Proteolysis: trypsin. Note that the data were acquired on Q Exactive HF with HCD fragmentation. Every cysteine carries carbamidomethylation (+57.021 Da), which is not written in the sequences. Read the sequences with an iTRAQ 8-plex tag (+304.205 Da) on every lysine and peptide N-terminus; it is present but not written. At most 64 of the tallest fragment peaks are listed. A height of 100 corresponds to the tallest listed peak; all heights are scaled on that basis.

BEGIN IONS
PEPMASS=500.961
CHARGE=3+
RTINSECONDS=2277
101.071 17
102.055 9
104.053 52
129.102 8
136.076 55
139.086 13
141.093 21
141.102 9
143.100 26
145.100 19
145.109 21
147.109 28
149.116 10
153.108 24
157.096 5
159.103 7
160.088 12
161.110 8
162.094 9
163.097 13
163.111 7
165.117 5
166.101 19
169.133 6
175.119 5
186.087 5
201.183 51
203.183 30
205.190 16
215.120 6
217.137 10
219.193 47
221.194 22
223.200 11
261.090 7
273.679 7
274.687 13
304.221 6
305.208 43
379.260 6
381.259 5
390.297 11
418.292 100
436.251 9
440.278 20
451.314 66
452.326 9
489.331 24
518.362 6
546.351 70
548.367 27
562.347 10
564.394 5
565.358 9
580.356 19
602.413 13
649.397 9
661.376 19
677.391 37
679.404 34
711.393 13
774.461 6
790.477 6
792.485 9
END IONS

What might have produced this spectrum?
1. LQMLMEK, high

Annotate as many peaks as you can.
m/z 418.292: b1
m/z 546.351: b2
m/z 451.314: y1
m/z 104.053: imm(M)
m/z 305.208: intact tag
m/z 677.391: b3
m/z 580.356: y2
m/z 101.071: imm(Q)
m/z 711.393: y3
m/z 390.297: a1
m/z 562.347: y2-H2O
m/z 102.055: imm(E)
m/z 649.397: a3
m/z 518.362: a2
m/z 790.477: b4

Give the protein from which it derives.
Uncharacterized protein (MAE_44285, B3DFA4), residues 88 to 94.